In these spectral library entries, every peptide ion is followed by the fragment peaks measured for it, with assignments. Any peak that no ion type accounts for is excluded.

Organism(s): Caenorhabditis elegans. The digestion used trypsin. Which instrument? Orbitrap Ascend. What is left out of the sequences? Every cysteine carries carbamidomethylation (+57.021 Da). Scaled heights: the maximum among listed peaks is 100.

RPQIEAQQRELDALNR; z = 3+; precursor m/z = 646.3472
157.109 12 y1-H2O
158.093 11 y1-NH3
175.119 27 y1
272.135 5 y2-NH3
358.162 6 int. ELD
473.283 48 y4
588.312 12 y5
624.347 19 b5
640.346 28 parent-H2O+++
640.675 100 parent-NH3+++
657.348 22 y11++
701.395 9 y6
713.366 5 y12-NH3++
724.370 13 b12-NH3++
732.880 72 b12++
768.399 17 b13++
823.444 7 b7
824.941 10 b14++
825.447 11 b14++ isotope
830.440 13 y7
881.965 19 b15++
882.464 27 y15-NH3++
890.970 31 y15++
Estimated probability: 0.99

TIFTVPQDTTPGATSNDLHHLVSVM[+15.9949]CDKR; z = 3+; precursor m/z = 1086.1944
120.081 3 F immonium
175.119 8 y1
187.144 19 a2
215.139 16 b2
226.119 3 int. PQ
231.113 6 int. FT-H2O
249.123 4 int. FT
303.214 16 y2
341.145 5 int. PQD
343.161 8 int. NDL
344.196 4 b3-H2O
362.207 6 b3
445.244 29 b4-H2O
463.255 13 b4
534.330 3 a5
543.242 3 int. PQDTT
544.313 26 b5-H2O
562.324 7 b5
911.405 5 y7
1010.476 3 y8
1014.823 3 y27+++
1015.153 6 y27+++ isotope
1045.016 5 y19-CH4SO++
1077.015 16 y19++
1123.563 3 y9
1127.541 3 y20++
1128.040 4 y20++ isotope
1178.064 7 y21++
1178.569 12 y21++ isotope
1196.624 2 y10-CH4SO
1235.576 4 y22++
1260.619 4 y10
1299.605 2 y23++
1316.133 19 y24-CH4SO++
1339.131 5 y24-H2O++
1339.628 13 y24-NH3++
1348.134 100 y24++
1397.671 5 y11
1448.196 3 y26++
1510.764 4 y12
1521.720 2 y27++
1522.230 4 y27++ isotope
Estimated probability: 0.99